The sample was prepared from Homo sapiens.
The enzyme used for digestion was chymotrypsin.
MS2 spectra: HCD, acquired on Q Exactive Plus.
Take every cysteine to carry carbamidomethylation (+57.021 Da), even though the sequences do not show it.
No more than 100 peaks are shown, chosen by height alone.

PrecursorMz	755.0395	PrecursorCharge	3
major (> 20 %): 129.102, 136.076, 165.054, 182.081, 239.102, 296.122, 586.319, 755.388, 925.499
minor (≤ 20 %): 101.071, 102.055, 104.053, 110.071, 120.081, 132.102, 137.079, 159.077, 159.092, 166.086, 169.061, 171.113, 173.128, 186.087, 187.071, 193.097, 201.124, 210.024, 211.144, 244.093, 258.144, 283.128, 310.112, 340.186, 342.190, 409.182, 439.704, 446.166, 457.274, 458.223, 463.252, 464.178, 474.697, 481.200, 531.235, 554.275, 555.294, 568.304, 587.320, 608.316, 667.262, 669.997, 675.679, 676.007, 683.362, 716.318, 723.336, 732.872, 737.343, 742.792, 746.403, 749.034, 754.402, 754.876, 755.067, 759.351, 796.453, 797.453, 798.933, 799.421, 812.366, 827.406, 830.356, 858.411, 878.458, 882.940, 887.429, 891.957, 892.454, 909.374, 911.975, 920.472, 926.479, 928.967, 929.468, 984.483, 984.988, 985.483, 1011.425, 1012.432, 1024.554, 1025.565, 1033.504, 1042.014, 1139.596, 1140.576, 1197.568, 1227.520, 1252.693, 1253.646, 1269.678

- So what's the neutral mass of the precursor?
  2262.097 Da, where the mass equals 3 times (m/z − 1.00728).

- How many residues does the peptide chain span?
  22 residues in total.

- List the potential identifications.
  KSLGAEPLEVDLKESGEGQGGY (confidence 0.99)

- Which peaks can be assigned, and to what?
  101.071: immonium Q
102.055: immonium E
136.076: immonium Y
137.079: immonium Y isotope
159.077: internal GE-CO
169.061: internal GE-H2O
171.113: internal LG
173.128: internal SL-CO
182.081: y1
186.087: internal GQ
187.071: internal GE
201.124: internal SL
211.144: internal PL
239.102: y2
244.093: internal GEG
258.144: internal KE
296.122: y3
340.186: internal EPL
342.190: b7^2+
457.274: b5
463.252: b9^2+
464.178: y5-NH3
481.200: y5
568.304: b6-H2O
586.319: b6
587.320: b6 isotope
667.262: y7
683.362: b7
746.403: b14-H2O^2+
749.034: precursor-H2O^3+
796.453: b8
797.453: b8 isotope
798.933: b15^2+
882.940: b17-H2O^2+
891.957: b17^2+
911.975: b18-NH3^2+
920.472: b18^2+
925.499: b9
984.483: b19^2+
984.988: b19^2+ isotope
985.483: b19^2+ 2nd isotope
1011.425: y10
1012.432: y10 isotope
1024.554: b10
1025.565: b10 isotope
1139.596: b11
1252.693: b12

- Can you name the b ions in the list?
  b5, b6, b7, b8, b9, b10, b11, b12, b15, b17, b18 and b19.